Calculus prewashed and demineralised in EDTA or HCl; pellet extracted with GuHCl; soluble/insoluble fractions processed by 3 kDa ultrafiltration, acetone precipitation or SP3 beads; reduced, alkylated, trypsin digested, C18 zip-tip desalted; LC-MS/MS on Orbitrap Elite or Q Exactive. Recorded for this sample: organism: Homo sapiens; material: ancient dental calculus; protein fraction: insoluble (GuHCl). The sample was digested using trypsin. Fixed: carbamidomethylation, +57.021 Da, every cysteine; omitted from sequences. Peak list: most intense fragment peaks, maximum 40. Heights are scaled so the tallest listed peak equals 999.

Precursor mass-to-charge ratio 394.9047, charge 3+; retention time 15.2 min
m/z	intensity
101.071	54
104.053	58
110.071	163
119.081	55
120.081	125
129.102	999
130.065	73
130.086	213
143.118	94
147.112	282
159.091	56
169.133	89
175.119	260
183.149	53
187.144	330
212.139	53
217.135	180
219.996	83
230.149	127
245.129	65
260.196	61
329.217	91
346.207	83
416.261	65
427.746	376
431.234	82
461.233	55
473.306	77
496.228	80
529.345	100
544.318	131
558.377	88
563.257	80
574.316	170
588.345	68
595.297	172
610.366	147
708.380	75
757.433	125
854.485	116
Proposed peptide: TKVPFHNVIK (prob. 0.99)
Calculated mass: 1181.6921 Da; Precursor error: +0.2 ppm; Intensity explained: 58%; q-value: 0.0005; Precursor neutral mass: 1181.692 Da
Fragment ions: y1 147.112 | y2 260.196 | y4 473.306 | y5 610.366 | y6 757.433 | y7 854.485 | y7++ 427.746 | b2 230.149 | b3 329.217 | y1-H2O 129.102 | y1-NH3 130.086 | b2-H2O 212.139 | int(PFHN) 496.228 | int(PFHNV) 595.297 | int(PFHNVI) 708.380 | immonium H 110.071 | immonium F 120.081